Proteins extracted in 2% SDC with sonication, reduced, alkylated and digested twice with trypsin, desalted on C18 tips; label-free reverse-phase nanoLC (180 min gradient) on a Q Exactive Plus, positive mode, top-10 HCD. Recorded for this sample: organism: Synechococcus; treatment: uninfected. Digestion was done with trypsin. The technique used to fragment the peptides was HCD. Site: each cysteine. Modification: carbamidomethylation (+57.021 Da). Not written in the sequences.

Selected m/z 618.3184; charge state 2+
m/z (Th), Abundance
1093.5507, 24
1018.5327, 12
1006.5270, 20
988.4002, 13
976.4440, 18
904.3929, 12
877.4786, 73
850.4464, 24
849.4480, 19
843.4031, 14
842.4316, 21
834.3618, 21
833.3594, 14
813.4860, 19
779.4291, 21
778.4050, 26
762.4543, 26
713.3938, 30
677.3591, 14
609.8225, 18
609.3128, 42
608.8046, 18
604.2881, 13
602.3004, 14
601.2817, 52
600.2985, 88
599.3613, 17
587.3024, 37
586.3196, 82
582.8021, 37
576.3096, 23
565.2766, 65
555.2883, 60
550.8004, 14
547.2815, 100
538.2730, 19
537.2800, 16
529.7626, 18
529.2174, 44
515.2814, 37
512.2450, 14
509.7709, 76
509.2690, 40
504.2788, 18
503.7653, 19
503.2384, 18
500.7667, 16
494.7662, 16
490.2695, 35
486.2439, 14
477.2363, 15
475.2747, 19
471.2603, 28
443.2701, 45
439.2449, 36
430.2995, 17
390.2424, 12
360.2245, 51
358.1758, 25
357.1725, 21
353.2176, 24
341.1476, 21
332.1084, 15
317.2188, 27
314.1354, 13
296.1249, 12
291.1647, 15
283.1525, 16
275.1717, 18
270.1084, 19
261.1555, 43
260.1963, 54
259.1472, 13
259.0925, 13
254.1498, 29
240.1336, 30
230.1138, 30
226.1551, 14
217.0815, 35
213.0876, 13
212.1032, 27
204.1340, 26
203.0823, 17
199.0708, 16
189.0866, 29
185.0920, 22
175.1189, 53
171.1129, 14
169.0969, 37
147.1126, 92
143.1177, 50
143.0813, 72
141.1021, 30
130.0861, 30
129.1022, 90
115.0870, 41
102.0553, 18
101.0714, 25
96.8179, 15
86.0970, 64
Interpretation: AASEN[Deamidated]GM[Oxidation]KGIIK
How sure: firm, 99%
Elemental formula: C51H90N14O19S | Calculated monoisotopic mass: 1234.6227 Da | Precursor mass error: -0.4 ppm | Intensity explained: 39% | Backbone bonds with an ion: 9 of 11 | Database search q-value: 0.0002 | Precursor neutral mass: 1234.622 Da | Residues whose order the peaks leave open: M7-K8, G9-I10
Explained peaks: immonium L/I = 86.0970, immonium E = 102.0553, a2 = 115.0870, y1-H2O = 129.1022, y1-NH3 = 130.0861, b2 = 143.0813, y1 = 147.1126, b3-H2O = 212.1032, b3 = 230.1138, y2 = 260.1963, internal SEN[Deamidated] = 332.1084, b4-H2O = 341.1476, y6^2+ = 353.2176, y4 = 430.2995, y8^2+ = 439.2449, y9-H2O^2+ = 494.7662, y9^2+ = 503.7653, y10-CH4SO^2+ = 515.2814, y10-H2O^2+ = 538.2730, y10^2+ = 547.2815, y11-CH4SO^2+ = 550.8004, y11^2+ = 582.8021, prec-CH4SO^2+ = 586.3196, prec-H2O^2+ = 609.3128, y7 = 762.4543, y8-CH4SO = 813.4860, y8 = 877.4786, b10 = 976.4440, y9 = 1006.5270, y10 = 1093.5507